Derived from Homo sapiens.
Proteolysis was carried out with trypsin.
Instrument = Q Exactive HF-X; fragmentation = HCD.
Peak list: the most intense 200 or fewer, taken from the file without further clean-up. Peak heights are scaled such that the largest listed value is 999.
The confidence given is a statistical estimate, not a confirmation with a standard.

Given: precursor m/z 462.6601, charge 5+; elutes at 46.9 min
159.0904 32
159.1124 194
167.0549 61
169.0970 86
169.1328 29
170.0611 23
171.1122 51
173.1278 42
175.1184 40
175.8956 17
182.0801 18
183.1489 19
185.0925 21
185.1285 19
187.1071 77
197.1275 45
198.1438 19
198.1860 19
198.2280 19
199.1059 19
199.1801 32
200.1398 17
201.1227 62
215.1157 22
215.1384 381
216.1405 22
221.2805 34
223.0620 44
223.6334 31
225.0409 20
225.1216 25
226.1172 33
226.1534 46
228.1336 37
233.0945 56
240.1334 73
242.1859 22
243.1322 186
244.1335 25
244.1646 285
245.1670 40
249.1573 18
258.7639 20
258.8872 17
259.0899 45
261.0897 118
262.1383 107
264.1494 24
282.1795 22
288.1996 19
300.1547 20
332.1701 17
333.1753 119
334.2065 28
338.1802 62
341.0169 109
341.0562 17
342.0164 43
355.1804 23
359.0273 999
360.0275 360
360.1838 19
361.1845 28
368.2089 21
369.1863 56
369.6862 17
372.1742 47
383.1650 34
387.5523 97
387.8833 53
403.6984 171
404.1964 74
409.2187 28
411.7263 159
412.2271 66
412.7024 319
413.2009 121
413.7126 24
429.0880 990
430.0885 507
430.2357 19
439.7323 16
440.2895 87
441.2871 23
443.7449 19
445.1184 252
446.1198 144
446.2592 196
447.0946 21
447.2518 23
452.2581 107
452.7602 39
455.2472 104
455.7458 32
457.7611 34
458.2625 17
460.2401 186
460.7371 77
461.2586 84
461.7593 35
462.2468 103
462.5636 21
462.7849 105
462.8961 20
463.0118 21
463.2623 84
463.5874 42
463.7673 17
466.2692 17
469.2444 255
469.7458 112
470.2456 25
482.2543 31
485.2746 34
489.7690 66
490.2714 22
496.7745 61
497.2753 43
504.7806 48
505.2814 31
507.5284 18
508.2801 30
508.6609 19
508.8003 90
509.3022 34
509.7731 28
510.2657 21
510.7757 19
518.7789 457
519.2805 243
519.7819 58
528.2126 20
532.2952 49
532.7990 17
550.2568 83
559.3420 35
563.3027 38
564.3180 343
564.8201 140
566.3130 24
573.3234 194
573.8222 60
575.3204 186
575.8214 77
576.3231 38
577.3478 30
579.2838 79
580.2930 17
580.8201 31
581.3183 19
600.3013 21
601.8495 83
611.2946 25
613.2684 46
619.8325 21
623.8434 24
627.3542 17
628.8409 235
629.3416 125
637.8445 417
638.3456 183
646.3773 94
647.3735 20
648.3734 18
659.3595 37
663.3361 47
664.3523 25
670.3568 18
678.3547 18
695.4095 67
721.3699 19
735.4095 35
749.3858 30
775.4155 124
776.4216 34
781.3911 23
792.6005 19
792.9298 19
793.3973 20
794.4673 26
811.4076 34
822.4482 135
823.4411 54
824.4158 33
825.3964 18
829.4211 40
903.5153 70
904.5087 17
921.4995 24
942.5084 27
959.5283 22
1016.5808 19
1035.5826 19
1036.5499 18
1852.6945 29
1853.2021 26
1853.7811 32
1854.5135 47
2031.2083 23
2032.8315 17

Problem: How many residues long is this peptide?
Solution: The peptide is 22 residues long.

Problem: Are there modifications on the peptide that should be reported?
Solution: None.

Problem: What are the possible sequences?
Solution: QRDISHSIVLPAAVSSAHPVPK
Conf.: near certain, 99%

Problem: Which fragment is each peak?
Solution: 226.15: y(2)-H2O, 240.13: int. PAA, 244.16: y(2), 245.17: y(2) isotope, 282.18: int. LPA, 338.18: int. ISH, 360.18: b(6)-H2O^2+, 368.21: y(7)^2+, 369.19: b(6)^2+, 369.69: b(6)^2+ isotope, 383.17: b(3)-NH3, 387.55: y(12)^3+, 387.88: y(12)^3+ isotope, 403.70: b(7)-H2O^2+, 404.20: b(7)-H2O^2+ isotope, 411.73: y(8)^2+, 412.23: y(8)^2+ isotope, 412.70: b(7)^2+, 413.20: b(7)^2+ isotope, 440.29: y(4), 452.26: y(9)-H2O^2+, 452.76: y(9)-H2O^2+ isotope, 460.24: b(8)-H2O^2+, 469.24: b(8)^2+, 469.75: b(8)^2+ isotope, 470.25: b(8)^2+ 2nd isotope, 496.77: y(10)^2+, 497.28: y(10)^2+ isotope, 509.77: b(9)-H2O^2+, 510.27: b(9)-NH3^2+, 518.78: b(9)^2+, 519.28: b(9)^2+ isotope, 519.78: b(9)^2+ 2nd isotope, 532.30: y(11)^2+, 532.80: y(11)^2+ isotope, 566.31: b(10)-H2O^2+, 575.32: b(10)^2+, 575.82: b(10)^2+ isotope, 576.32: b(10)^2+ 2nd isotope, 577.35: y(5), 580.82: y(12)^2+, 581.32: y(12)^2+ isotope, 600.30: b(5), 623.84: b(11)^2+, 628.84: y(13)-NH3^2+, 629.34: y(13)-NH3^2+ isotope, 659.36: b(12)^2+, 735.41: y(7), 822.45: y(8), 824.42: b(7), 903.52: y(9)-H2O, 921.50: y(9), 1036.55: b(9)
Probably mixed in: LEELKESILADK [z=3] - 243.13: b(2), 262.14: y(2), 333.18: y(3), 372.17: b(3), 446.26: y(4), 559.34: y(5), 646.38: y(6), 775.42: y(7), 829.42: b(7), 942.51: b(8)